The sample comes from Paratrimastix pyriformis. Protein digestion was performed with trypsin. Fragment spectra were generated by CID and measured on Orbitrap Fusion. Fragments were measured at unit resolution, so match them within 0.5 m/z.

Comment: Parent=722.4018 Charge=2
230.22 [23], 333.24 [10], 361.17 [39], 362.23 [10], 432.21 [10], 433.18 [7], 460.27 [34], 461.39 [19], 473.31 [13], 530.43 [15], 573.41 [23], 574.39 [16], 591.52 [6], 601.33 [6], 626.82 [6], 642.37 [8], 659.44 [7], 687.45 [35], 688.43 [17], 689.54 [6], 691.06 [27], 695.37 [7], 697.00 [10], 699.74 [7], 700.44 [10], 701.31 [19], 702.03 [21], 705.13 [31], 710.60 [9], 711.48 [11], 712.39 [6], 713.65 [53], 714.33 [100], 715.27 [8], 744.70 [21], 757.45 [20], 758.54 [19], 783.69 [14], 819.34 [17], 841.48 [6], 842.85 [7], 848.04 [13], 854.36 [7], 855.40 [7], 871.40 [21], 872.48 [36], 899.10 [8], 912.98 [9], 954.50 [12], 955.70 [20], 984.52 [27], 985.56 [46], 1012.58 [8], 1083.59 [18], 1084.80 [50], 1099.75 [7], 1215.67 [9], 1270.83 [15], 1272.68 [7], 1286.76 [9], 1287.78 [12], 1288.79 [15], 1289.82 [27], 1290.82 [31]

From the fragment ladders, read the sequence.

Charge 2+ and m/z 722.4018 put the neutral mass of the precursor at 1442.789 Da.

y ladder (C-terminus first), start = water + proton (19.018):
y 433.18: +414.16 = possibly G + K(+229.16) (order not shown)
y 700.44: +267.26 = an unresolved gap
y 757.45: +57.01 = G
y 871.40: +113.95 = N
y 984.52: +113.12 = L/I
y 1083.59: +99.07 = V
Last y -> MH+ (whole peptide): 360.21 = M with the terminal +229.16

b series read N-terminus first; origin at a proton (1.007):
b1 361.17: +360.16 = M with the terminal +229.16
b2 460.27: +99.10 = V
b3 573.41: +113.14 = L/I
b4 687.45: +114.04 = N
b6 841.48: +154.03 = possibly G + P (order not shown)
b7 954.50: +113.02 = L/I

b 841.48 plus y 700.44 differs from the neutral mass plus two protons by 97.12 = P
b 954.50 plus y 433.18 differs from the neutral mass plus two protons by 57.12 = G

These steps get as far as (tmt)-MVLNGPLG[414.16 Da], leaving the gaps open. L = Leu or Ile.

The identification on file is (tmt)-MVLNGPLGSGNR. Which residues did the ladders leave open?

414.16: SGNR, 414.198 by calculation
Total: 1442.787 Da calculated, 1442.789 Da from the precursor.

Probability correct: 99%
Peak annotations:
| m/z | ion |
|---|---|
| 333.24 | a1 |
| 361.17 | b1 |
| 362.23 | b1+i |
| 432.21 | a2 |
| 433.18 | y4 |
| 460.27 | b2 |
| 473.31 | y5-NH3 |
| 573.41 | b3 |
| 659.44 | a4 |
| 687.45 | b4 |
| 688.43 | b4+i |
| 700.44 | y7 |
| 713.65 | p-H2O^2 |
| 714.33 | p-NH3^2 |
| 757.45 | y8 |
| 841.48 | b6 |
| 854.36 | y9-NH3 |
| 871.40 | y9 |
| 954.50 | b7 |
| 984.52 | y10 |
| 1083.59 | y11 |